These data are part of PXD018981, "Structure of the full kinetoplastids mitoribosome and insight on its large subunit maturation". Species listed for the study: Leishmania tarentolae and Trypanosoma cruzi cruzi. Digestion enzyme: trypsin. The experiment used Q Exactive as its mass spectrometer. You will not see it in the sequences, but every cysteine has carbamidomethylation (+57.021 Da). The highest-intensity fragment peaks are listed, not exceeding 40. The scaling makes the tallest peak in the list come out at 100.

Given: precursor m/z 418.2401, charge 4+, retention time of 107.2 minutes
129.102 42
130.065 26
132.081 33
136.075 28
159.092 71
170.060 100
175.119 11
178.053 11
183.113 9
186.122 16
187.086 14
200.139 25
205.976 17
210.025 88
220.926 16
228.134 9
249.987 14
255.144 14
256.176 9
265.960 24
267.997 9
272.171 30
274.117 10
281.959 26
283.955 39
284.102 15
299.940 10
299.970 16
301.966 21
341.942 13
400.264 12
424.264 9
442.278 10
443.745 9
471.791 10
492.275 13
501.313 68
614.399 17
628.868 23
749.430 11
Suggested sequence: WNIGKELNTLTKPR
Estimated confidence: 99%
Also possible: none
Modifications: none; Chemical formula: C75H124N22O21; Monoisotopic mass: 1668.9311 Da; Mass error: +0.1 ppm; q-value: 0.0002
Marked peaks: 159.092 [immonium W], 175.119 [y1], 255.144 [y2-NH3], 272.171 [y2], 284.102 [b2-NH3], 400.264 [y3], 471.791 [y8++], 501.313 [y4], 614.399 [y5], 628.868 [y11++]